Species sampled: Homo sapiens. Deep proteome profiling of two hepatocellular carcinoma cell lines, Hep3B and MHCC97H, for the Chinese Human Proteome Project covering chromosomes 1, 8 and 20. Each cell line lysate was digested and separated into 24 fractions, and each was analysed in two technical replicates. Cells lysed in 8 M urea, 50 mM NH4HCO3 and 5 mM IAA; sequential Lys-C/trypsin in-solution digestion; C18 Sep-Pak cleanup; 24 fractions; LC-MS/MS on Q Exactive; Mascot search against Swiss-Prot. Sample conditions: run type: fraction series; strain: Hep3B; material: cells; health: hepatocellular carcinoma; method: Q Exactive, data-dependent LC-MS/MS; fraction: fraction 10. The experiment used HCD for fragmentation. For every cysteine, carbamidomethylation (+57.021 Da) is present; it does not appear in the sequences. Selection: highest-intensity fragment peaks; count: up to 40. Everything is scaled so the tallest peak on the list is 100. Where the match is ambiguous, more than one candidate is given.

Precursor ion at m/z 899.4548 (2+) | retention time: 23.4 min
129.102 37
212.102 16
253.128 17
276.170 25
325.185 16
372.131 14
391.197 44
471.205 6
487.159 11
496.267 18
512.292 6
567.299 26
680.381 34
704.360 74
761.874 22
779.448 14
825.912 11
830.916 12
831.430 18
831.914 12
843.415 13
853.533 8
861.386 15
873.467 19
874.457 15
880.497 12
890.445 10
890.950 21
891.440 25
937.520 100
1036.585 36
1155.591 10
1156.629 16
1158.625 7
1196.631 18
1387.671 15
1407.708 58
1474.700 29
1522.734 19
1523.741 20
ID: FKDPNCVGTVLASRPH, 99%
PTMs: only the fixed ones; Molecular formula: C78H124N24O23S; Monoisotopic mass: 1796.8992 Da; Error: -2.3 ppm; Bonds covered: 12 of 15; Source protein: DAZ-associated protein 1 (DAZAP1, Q96EP5); Organism: Homo sapiens; Neutral mass: 1796.895 Da; Residues the ladder does not order: P4-N5, S13-R14, P15-H16
Assignments:
129.102 37 ?
212.102 16 int. PN
253.128 17 y2
276.170 25 b2
325.185 16 ?
372.131 14 int. PNC
391.197 44 b3
471.205 6 ?
487.159 11 int. DPNC
496.267 18 y4
512.292 6 ?
567.299 26 y5
680.381 34 y6
704.360 74 y13++
761.874 22 y14++
779.448 14 y7
825.912 11 y15++
830.916 12 ?
831.430 18 ?
831.914 12 ?
843.415 13 ?
853.533 8 ?
861.386 15 b7
873.467 19 ?
874.457 15 ?
880.497 12 y8
890.445 10 p-H2O++
890.950 21 p-NH3++
891.440 25 ?
937.520 100 y9
1036.585 36 y10
1155.591 10 ?
1156.629 16 ?
1158.625 7 ?
1196.631 18 y11
1387.671 15 ?
1407.708 58 y13
1474.700 29 ?
1522.734 19 y14
1523.741 20 y14 M+1